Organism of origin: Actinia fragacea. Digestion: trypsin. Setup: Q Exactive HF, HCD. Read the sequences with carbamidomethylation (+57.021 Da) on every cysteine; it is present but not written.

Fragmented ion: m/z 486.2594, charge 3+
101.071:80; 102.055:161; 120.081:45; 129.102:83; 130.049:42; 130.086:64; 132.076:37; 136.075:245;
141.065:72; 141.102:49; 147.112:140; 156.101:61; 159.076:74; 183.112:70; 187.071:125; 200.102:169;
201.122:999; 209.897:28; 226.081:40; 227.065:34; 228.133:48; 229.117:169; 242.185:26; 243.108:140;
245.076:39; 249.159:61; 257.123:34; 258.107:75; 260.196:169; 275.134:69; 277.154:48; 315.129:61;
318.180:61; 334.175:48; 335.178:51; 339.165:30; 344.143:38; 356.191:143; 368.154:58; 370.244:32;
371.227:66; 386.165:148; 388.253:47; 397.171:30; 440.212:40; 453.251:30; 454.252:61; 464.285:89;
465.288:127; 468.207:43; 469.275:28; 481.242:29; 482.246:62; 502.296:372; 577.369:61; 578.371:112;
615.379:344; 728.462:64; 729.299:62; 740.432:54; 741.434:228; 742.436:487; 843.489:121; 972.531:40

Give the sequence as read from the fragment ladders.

The 3+ precursor ion, m/z 486.2594, has neutral mass 1455.756 Da.

y series, C-terminal residue first, counted from water plus a proton (19.018):
y1 147.112: +128.094 = K
y2 260.196: +113.084 = L/I
y3 388.253: +128.057 = Q
y4 502.296: +114.043 = N
y5 615.379: +113.083 = L/I
y6 728.462: +113.083 = L/I
y7 843.489: +115.027 = D
y8 972.531: +129.042 = E
MH+ minus the last y ion: 484.23 = a gap, not read here

Start at 1.007 (a proton) and follow the b series from the N-terminus:
b ion 187.071: +186.064 = a gap that could be W, or A + D, or E + G
b ion 258.107: +71.036 = A
b ion 386.165: +128.058 = Q
b ion 729.299: +343.134 = a gap, not read here

From b 386.165, y 972.531 and the neutral mass: 99.07 = V

Sequence with mass gaps: [gap 186.064]AQVEDLLNQLK. I and L are not distinguished.

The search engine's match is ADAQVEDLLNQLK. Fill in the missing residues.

AD weighs 186.064, for the gap of 186.064.
Its calculated mass is 1455.757 Da, and the precursor gives 1455.756.

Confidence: confident
What each peak is:
mz,ion
502.296,y4
615.379,y5
260.196,y2
102.055,imm. E
386.165,b4
356.191,LNQ internal
147.112,y1
187.071,b2
843.489,y7
129.102,y1-H2O
101.071,imm. Q
258.107,b3
159.076,a2
371.227,y3-NH3
130.086,y1-NH3
728.462,y6
729.299,b7
315.129,DAQ internal
368.154,b4-H2O
388.253,y3
468.207,b5-NH3
972.531,y8
344.143,VED internal
370.244,y3-H2O
469.275,LLNQ internal
242.185,y2-H2O